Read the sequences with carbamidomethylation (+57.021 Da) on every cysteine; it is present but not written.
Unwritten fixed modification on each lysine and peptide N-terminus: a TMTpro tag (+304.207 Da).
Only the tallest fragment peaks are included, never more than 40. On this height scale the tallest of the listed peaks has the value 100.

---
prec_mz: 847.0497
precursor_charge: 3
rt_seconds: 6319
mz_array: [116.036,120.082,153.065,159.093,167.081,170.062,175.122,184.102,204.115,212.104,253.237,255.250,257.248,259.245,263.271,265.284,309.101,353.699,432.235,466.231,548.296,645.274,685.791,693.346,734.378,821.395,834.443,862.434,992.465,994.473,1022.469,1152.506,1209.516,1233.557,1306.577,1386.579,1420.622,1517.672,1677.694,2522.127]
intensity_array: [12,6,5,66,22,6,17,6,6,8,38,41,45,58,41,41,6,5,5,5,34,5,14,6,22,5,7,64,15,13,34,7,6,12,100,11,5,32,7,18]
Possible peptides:
1) AGDWQCPNPGCGNQNFAWR	99%
Modified residues: only the fixed ones
Theoretical neutral mass: 2538.1242 Da
Error: +1.2 ppm
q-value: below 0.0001
Measured neutral mass: 2538.127 Da
Order taken from the database: A1-D3, G12-N13, N15-F16, A17-W18
Matched peaks: imm F = 120.082, imm W = 159.093, y1 = 175.122, internal PN = 212.104, y3 = 432.235, b3 = 548.296, y11-NH3++ = 645.274, y5 = 693.346, b4 = 734.378, y6 = 821.395, a5 = 834.443, b5 = 862.434, y8 = 992.465, a6 = 994.473, b6 = 1022.469, y9 = 1152.506, y10 = 1209.516, b8 = 1233.557, y11 = 1306.577, y12 = 1420.622, y13 = 1517.672, y14 = 1677.694

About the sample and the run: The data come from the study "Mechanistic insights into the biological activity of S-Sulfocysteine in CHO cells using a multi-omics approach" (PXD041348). Material from Cricetulus griseus was analysed. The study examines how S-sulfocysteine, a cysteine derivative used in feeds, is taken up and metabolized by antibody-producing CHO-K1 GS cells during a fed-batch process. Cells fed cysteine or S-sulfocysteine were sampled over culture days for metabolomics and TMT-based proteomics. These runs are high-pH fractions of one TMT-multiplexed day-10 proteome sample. enzyme=trypsin. Spectrometer: timsTOF Pro.